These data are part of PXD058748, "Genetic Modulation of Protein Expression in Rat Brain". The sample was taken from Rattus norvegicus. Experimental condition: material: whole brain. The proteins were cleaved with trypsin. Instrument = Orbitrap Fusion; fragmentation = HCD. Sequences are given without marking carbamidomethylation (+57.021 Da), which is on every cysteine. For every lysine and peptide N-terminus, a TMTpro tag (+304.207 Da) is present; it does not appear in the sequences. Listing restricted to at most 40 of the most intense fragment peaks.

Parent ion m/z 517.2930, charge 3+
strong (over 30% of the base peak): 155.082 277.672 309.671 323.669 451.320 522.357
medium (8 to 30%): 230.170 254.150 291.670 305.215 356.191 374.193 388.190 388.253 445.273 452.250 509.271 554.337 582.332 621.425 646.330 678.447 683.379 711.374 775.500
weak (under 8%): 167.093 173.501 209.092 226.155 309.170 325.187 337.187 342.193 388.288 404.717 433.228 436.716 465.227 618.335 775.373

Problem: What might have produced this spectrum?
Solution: M[Oxidation]GHEPGVAK (prob. 99%)

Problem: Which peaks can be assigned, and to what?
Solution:
- y2, 522.357
- b3(2+), 323.669
- y1, 451.320
- internal PG, 155.082
- y5, 775.500
- y4, 678.447
- b2-CH4SO, 445.273
- b3-CH4SO, 582.332
- y5(2+), 388.253
- b4(2+), 388.190
- b4-CH4SO, 711.374
- b2, 509.271
- internal PGV, 254.150
- y3, 621.425
- b3, 646.330
- b1, 452.250
- intact tag, 305.215
- b4, 775.373
- a3, 618.335
- b6(2+), 465.227
- internal PGVA, 325.187
- b5(2+), 436.716

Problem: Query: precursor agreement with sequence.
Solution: We calculate m/z 517.2933, so the error is -0.5 ppm.

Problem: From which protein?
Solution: Claudin-11 (Cldn11, Q99P82), residues 108 to 116; it is shared, with other genes numbering 1.

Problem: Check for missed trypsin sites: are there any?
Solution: No.